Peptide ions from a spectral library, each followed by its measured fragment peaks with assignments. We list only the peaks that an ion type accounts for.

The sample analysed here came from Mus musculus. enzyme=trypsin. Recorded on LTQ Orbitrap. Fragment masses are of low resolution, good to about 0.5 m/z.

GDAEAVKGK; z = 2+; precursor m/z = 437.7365
173.0 68 b2+
204.1 68 y2+
244.1 81 b3+
314.2 78 y3-H2O+
332.3 95 y3+
351.7 726 y7++
355.1 66 b4-H2O+
373.1 143 b4+
429.1 999 p-H2O++
431.4 102 y4+
502.5 477 y5+
543.3 87 b6+
631.5 149 y6+
702.3 108 y7+
728.5 107 b8+
P(correct): 99%

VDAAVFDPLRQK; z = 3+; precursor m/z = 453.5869
215.1 149 b2+
286.1 42 b3+
321.4 397 y5++
339.1 107 b4-H2O+
357.2 58 b4+
408.2 117 b8++
443.7 223 y7-NH3++ or y7-H2O++
502.1 523 y8++
537.6 337 y9++
572.9 999 y10++
630.6 554 y11++
641.5 79 y5+
642.7 32 y5+ iso1
P(correct): 99%